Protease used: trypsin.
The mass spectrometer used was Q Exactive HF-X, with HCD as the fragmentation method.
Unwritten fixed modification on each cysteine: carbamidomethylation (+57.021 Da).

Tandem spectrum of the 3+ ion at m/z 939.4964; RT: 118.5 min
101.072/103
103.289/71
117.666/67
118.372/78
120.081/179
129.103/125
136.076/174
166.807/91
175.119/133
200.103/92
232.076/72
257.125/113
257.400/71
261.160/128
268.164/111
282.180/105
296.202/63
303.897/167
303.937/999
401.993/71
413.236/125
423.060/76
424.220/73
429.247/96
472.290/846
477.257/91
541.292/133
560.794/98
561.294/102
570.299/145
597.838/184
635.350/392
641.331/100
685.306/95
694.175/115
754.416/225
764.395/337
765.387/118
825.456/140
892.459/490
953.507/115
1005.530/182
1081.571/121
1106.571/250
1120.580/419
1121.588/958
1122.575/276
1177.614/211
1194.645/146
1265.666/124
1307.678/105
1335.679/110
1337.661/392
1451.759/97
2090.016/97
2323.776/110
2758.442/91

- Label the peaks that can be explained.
  101.072 = immonium Q | 136.076 = immonium Y | 175.119 = y1 | 200.103 = internal AQ | 232.076 = internal CA | 257.125 = internal QQ | 413.236 = b8++ | 472.290 = y4 | 477.257 = b9++ | 541.292 = b10++ | 570.299 = b5 | 597.838 = b11++ | 635.350 = y5 | 641.331 = b6 | 754.416 = b7 | 764.395 = y6 | 825.456 = b8 | 892.459 = y7 | 953.507 = b9 | 1005.530 = y8 | 1081.571 = b10 | 1106.571 = y9 | 1177.614 = y10 | 1194.645 = b11 | 1337.661 = y11

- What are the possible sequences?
  GRQLDALAQQIATLCATLQEYPSIR
Confidence: very strong

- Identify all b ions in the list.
  b5, b6, b7, b8, b9, b10 and b11.